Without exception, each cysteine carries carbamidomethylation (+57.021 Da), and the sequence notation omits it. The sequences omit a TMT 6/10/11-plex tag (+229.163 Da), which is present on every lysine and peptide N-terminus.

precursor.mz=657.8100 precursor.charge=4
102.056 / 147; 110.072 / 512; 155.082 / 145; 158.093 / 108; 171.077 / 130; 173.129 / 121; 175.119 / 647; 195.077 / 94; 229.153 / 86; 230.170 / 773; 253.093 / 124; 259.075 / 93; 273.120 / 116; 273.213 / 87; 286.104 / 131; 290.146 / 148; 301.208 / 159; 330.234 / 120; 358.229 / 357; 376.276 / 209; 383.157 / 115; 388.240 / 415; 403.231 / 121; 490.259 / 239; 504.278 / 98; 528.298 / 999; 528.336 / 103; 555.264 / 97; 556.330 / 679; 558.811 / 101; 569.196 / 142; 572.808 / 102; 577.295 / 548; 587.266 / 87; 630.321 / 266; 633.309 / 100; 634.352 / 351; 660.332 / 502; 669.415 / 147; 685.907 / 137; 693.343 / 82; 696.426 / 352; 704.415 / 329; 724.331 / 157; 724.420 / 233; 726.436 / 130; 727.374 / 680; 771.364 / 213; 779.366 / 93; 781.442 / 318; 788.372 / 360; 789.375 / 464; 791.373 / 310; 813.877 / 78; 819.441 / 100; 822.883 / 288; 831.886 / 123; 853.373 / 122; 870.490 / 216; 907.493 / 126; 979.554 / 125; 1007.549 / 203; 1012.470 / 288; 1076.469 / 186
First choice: ASPALGSGHHDGSGDSLEM(ox)SSLDR [firm]
Modified residues: oxidation on M19
Molecular formula: C103[13C]4H171N32[15N]O42S
Precursor error: +0.9 ppm
Share of listed intensity explained: 55%
Neutral mass: 2627.211 Da
Explained peaks: 102.056 -> immonium E | 110.072 -> immonium H | 158.093 -> y1-NH3 | 175.119 -> y1 | 230.170 -> tag ion | 253.093 -> HD internal | 273.120 -> y2-NH3 | 273.213 -> a1 | 290.146 -> y2 | 301.208 -> b1 | 388.240 -> b2 | 403.231 -> y3 | 490.259 -> y4 | 504.278 -> b9(2+) | 528.336 -> a4 | 556.330 -> b4 | 572.808 -> b10(2+) | 577.295 -> y5 | 630.321 -> b11(2+) | 660.332 -> y6-CH4SO | 669.415 -> b5 | 693.343 -> b13-H2O(2+) | 724.331 -> y6 | 726.436 -> b6 | 779.366 -> b15-H2O(2+) | 788.372 -> b15(2+) | 789.375 -> y7-CH4SO | 822.883 -> b16-H2O(2+) | 831.886 -> b16(2+) | 853.373 -> y7 | 870.490 -> b8 | 979.554 -> a9 | 1007.549 -> b9

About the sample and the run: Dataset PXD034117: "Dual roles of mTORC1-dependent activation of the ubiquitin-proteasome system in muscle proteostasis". Species sampled: Mus musculus. Experimental condition: material: skeletal muscle. Enzymatic digestion was performed using trypsin. Instrument: Q Exactive HF.